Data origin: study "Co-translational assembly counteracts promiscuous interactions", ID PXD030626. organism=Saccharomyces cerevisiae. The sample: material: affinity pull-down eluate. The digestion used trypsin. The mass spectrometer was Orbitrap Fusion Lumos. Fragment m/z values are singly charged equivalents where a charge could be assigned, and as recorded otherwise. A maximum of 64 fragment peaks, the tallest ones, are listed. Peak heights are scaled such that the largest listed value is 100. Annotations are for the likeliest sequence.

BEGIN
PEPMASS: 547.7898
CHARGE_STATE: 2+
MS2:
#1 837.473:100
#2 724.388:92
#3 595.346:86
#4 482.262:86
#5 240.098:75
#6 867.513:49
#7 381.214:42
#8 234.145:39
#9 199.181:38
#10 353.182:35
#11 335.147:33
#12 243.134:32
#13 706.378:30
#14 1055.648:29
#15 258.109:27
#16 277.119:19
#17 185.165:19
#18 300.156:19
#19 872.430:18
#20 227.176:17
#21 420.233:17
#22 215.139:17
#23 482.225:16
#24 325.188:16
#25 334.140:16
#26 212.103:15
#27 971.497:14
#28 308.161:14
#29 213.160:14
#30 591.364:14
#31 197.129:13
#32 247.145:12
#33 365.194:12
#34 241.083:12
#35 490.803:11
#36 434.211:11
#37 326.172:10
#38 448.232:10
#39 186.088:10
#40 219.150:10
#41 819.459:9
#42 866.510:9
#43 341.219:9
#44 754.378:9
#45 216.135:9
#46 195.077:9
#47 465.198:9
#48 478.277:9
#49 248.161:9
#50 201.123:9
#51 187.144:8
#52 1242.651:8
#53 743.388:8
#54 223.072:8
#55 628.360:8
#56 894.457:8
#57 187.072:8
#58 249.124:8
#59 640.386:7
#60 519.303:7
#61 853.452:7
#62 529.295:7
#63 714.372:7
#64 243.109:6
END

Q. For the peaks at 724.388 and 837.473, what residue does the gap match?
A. A gap of 113.085 fits leucine or isoleucine (L/I), residue mass 113.084.

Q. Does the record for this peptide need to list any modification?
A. Negative.

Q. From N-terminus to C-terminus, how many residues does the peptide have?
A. Number of residues: 9.

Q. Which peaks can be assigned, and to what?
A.
| m/z | ion |
|---|---|
| 234.145 | y2 +SK |
| 381.214 | y3 +F |
| 482.262 | y4 +T |
| 595.346 | y5 +I |
| 724.388 | y6 +E |
| 837.473 | y7 +L |
| 258.109 | b2 +EQ |
| 714.372 | b6 |
| 216.135 | y2-H2O |
| 706.378 | y6-H2O |
| 819.459 | y7-H2O |
| 240.098 | b2-H2O |
| 241.083 | b2-NH3 |
| 353.182 | b3-H2O |
| 482.225 | b4-H2O |
| 187.144 | int IT-CO |
| 197.129 | int IT-H2O |
| 215.139 | int IT |
| 243.134 | int LE |
| 249.124 | int TF |

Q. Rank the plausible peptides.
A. EQLEITFSK
Match probability: 0.99